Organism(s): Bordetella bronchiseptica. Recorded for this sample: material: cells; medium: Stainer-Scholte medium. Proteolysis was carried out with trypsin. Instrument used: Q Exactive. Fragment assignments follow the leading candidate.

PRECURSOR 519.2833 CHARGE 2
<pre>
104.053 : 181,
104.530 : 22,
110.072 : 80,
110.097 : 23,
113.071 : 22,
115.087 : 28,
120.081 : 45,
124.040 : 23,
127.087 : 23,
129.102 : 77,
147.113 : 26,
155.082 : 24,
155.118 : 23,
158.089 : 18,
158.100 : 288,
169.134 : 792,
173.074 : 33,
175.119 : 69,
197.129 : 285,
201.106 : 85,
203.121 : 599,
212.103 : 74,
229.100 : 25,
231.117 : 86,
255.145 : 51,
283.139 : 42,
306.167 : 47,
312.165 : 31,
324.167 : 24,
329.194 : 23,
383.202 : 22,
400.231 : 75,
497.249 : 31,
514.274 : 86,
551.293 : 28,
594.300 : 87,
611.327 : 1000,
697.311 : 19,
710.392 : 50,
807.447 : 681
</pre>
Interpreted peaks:
mz,ion
611.327,y6
169.134,int(VP-CO)
807.447,y8
203.121,a2
197.129,int(VP)
104.053,Imm-M
594.300,y6-NH3
231.117,b2
514.274,y5
400.231,y4
212.103,int(PN)
175.119,y1
255.145,y2-NH3
710.392,y7
306.167,y6++
283.139,int(PNA)
312.165,y3-NH3
497.249,y5-NH3
155.082,int(GP)
127.087,int(GP-CO)
329.194,y3
383.202,y4-NH3
Match: MVPVPNAGPR
Estimated probability: 0.99
Alternatives: nothing close
Formula: C45H76N14O12S | Calculated mass: 1036.5488 Da | Bond coverage: 7 of 9 | Protein: ABC transporter, substrate-binding protein, family 5 (L490_4417, A0ABR4RPY4) | Position in protein: 237-246 | Species: Bordetella bronchiseptica